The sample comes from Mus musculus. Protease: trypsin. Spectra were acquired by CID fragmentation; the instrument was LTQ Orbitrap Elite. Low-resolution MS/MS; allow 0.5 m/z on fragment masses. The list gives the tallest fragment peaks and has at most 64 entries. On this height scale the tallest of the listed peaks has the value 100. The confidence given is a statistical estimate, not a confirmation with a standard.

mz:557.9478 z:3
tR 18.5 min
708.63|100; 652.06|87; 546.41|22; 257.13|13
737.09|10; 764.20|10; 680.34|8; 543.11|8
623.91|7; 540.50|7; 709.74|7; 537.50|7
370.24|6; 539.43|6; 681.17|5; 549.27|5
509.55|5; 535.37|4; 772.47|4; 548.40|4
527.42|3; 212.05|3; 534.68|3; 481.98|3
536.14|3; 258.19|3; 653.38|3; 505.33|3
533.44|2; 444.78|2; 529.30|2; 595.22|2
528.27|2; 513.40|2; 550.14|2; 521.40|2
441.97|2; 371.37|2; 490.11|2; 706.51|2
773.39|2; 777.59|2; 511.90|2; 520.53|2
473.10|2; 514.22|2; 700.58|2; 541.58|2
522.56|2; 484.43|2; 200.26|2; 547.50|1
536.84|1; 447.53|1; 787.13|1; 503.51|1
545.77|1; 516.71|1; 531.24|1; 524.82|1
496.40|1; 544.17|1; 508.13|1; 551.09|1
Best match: [+57.0215]-AQIGGPEAGKSEQSGAK
Match confidence: 0.70
Peak annotations:
708.63,y15++
652.06,y14++
546.41,y11++
257.13,b2
764.20,y16-NH3++ or b8-NH3
370.24,b3
772.47,y16++
527.42,b11++
481.98,y10++
371.37,b3 13C